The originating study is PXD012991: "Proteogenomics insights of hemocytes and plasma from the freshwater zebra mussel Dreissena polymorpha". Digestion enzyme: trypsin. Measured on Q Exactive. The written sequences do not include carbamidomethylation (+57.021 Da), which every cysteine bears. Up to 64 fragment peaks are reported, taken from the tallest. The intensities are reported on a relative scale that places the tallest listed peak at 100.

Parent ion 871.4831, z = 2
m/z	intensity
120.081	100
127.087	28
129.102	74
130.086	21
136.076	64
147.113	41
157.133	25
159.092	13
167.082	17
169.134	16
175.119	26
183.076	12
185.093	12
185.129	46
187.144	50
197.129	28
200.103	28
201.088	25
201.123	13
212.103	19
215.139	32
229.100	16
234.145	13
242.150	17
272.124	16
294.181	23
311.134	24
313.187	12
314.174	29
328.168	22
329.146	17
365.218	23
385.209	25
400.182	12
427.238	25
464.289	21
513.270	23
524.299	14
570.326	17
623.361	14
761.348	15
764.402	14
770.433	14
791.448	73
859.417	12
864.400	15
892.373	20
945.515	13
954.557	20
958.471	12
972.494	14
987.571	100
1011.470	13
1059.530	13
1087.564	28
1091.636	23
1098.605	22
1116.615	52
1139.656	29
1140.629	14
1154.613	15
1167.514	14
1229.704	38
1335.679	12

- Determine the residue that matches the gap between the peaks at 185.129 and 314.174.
  The match is glutamate (E): gap 129.045, residue mass 129.043.

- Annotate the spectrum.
  - immonium F, 120.081
- y1-18, 129.102
- y1-17, 130.086
- y1, 147.113
- a2, 157.133
- b2, 185.129
- y2-17, 201.123
- int AEA, 272.124
- int PVP, 294.181
- int EAQ-18, 311.134
- int AQI, 313.187
- b3, 314.174
- int VPM, 328.168
- int EAQ, 329.146
- y3, 365.218
- b4, 385.209
- int AEAQ, 400.182
- int VPMV, 427.238
- y4, 464.289
- b5, 513.270
- int PVPMVV, 623.361
- y7, 791.448
- y9, 987.571
- y10-18, 1098.605
- y10, 1116.615
- y11, 1229.704

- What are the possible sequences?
  LAEAQIEPVPMVVFAK, 99%